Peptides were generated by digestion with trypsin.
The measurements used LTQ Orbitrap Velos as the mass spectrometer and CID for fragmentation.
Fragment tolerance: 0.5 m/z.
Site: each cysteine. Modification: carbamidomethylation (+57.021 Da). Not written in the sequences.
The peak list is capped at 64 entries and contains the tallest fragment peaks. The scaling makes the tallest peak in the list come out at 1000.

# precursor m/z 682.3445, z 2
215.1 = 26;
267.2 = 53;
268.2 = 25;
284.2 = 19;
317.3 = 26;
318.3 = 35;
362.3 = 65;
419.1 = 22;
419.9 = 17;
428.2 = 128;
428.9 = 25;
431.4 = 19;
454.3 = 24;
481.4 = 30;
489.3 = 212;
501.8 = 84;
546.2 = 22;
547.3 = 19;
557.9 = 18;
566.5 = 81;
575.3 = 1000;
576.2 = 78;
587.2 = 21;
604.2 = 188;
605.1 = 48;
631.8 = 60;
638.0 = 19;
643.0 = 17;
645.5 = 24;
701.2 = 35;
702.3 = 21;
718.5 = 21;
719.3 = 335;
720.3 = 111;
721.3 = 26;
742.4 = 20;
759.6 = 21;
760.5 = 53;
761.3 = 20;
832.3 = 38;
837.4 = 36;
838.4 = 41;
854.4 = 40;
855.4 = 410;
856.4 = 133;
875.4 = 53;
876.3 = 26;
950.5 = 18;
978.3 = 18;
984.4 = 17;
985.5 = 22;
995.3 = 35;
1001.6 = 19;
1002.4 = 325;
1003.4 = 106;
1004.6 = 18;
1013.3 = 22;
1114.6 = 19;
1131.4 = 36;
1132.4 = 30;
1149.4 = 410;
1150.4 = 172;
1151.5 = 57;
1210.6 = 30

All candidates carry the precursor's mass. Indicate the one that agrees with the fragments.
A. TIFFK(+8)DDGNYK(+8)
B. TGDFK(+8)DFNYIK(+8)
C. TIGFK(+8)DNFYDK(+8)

Answer: A (TIFFK(+8)DDGNYK(+8)).

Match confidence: highly likely, 90%
Interpreted peaks:
215.1  b2
318.3  y2
362.3  b3
428.2  y7 2+
481.4  a4
489.3  y4
501.8  y8 2+
566.5  y9-H2O 2+
575.3  y9 2+
587.2  y5-NH3
604.2  y5
605.1  y5 isotope
631.8  y10 2+
645.5  b5
701.2  y6-H2O
719.3  y6
720.3  y6 isotope
742.4  b6-H2O
760.5  b6
761.3  b6 isotope
837.4  y7-H2O
838.4  y7-NH3
855.4  y7
856.4  y7 isotope
875.4  b7
876.3  b7 isotope
985.5  y8-NH3
1002.4  y8
1003.4  y8 isotope
1131.4  y9-H2O
1132.4  y9-H2O isotope
1149.4  y9
1150.4  y9 isotope